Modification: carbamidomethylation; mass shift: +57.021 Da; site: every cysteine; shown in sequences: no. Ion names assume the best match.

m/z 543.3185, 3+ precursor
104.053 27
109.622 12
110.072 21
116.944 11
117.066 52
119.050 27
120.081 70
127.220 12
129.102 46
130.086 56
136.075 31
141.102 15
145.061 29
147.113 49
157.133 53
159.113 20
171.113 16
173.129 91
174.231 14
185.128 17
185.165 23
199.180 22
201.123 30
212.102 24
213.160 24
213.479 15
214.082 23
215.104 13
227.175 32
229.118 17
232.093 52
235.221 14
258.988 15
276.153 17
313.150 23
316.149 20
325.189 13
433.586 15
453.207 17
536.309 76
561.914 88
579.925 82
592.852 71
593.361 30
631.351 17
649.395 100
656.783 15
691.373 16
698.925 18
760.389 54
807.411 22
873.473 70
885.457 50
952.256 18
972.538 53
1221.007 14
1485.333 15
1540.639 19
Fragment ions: 147.113 (y1+ +K), 631.351 (y5+), 760.389 (y6+ +E), 873.473 (y7+ +L), 972.538 (y8+ +V), 536.309 (y9++ +V), 592.852 (y10++ +L), 649.395 (y11++ +L), 698.925 (y12++ +V), 145.061 (b2+ +SG), 232.093 (b3+ +S), 129.102 (y1-H2O+), 130.086 (y1-NH3+), 214.082 (b3-H2O+), 313.150 (b4-H2O+), 117.066 (a2+)
Proposed peptide: SGSVLLVVLEEAQRK (secure, 99%)
PTMs: none; Precursor mass error: +2.0 ppm; Share of listed intensity explained: 41%; Taxon: Homo sapiens; Measured neutral mass: 1626.934 Da; Residues whose order the peaks leave open: S1-G2, E11-R14

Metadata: The analysed material came from Homo sapiens. The sample: material: colorectal tissue, microdissected cells (FFPE); clinical group: adenoma. Proteins were cut into peptides with trypsin. Fragmentation by HCD.